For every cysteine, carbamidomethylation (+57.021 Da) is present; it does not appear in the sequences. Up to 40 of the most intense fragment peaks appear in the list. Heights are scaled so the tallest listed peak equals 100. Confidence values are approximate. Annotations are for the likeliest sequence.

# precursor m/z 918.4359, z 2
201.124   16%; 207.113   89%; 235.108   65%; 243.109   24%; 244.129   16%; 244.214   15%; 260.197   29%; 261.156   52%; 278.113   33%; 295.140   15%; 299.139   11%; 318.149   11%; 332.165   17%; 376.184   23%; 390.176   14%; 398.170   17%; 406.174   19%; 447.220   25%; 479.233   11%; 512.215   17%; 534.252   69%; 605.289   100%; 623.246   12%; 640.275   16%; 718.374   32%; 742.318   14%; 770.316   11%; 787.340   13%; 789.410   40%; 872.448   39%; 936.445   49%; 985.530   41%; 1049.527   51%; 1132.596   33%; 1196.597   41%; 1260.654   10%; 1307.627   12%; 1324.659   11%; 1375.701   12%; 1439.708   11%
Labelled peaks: 261.156 y2 +NK, 376.184 y3 +D, 447.220 y4 +A, 534.252 y5 +S, 605.289 y6 +A, 718.374 y7 +I, 789.410 y8 +A, 936.445 y9 +M[+15.9949], 1049.527 y10 +I, 1196.597 y11 +F, 1324.659 y12 +Q, 235.108 b2 +AY, 398.170 b3 +Y, 512.215 b4 +N, 640.275 b5 +Q, 787.340 b6 +F, 244.129 y2-17, 872.448 y9-64, 985.530 y10-64, 1132.596 y11-64, 1260.654 y12-64, 1307.627 y12-17, 623.246 b5-17, 770.316 b6-17, 207.113 a2, 243.109 NQ internal, 278.113 YN internal, 332.165 IM[+15.9949]A internal, 390.176 NQF internal, 406.174 YNQ internal, 479.233 FIM[+15.9949]A internal
Best match: AYYNQFIM[+15.9949]AIASADNK
Estimated confidence: secure
PTMs: oxidation on M8
Monoisotopic mass: 1834.8560 Da
Explained intensity: 88%
Bonds covered: 13 of 15
Protein: Tubulin interacting protein, putative (EHI_103790, C4LVM1)
Residues: 604-619
Stretches of unproven order: A1-Y2, N15-K16

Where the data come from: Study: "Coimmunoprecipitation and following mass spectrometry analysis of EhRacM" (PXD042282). The sample analysed here came from Entamoeba histolytica HM-1:IMSS. Conditions of this sample: strain: HM-1:IMSS; material: trophozoites; genotype: HA-EhRacM overexpression; treatment: DSP crosslinking; medium: BIS medium; extract: anti-HA co-immunoprecipitation eluate. Digestion of the proteins employed trypsin. Instrument of acquisition: Orbitrap Fusion Lumos.